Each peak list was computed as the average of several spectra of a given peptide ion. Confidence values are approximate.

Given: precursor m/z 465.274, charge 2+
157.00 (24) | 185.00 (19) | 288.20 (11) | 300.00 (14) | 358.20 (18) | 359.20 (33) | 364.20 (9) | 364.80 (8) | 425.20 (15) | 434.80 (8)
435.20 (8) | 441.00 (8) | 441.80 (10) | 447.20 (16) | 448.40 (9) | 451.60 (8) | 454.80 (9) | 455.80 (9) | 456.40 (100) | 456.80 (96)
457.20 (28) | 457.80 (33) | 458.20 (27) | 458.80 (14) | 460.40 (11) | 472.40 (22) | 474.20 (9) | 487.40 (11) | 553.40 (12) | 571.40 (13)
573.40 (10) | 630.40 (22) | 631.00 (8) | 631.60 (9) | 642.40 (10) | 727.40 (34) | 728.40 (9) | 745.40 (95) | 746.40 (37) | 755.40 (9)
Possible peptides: {"ALDGTLALR": "confident"}
Modified residues: none | Elemental formula: C40H72N12O13 | Theoretical neutral mass: 928.5342 Da | Explained intensity: 49% | Backbone bonds with an ion: 7 of 8 | Order not shown by the fragments: A1-L2
Fragment assignments: 288.20 = y2; 359.20 = y3; 472.40 = y4; 573.40 = y5; 630.40 = y6; 745.40 = y7; 185.00 = b2; 300.00 = b3; 571.40 = b6; 642.40 = b7; 755.40 = b8; 157.00 = y1-18 or a2; 456.40 = precursor-18(2+); 746.40 = y7 13C

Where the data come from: Species sampled: Danio rerio. Note that fragmentation was by CID. Expect fragment mass errors of up to 0.5 m/z.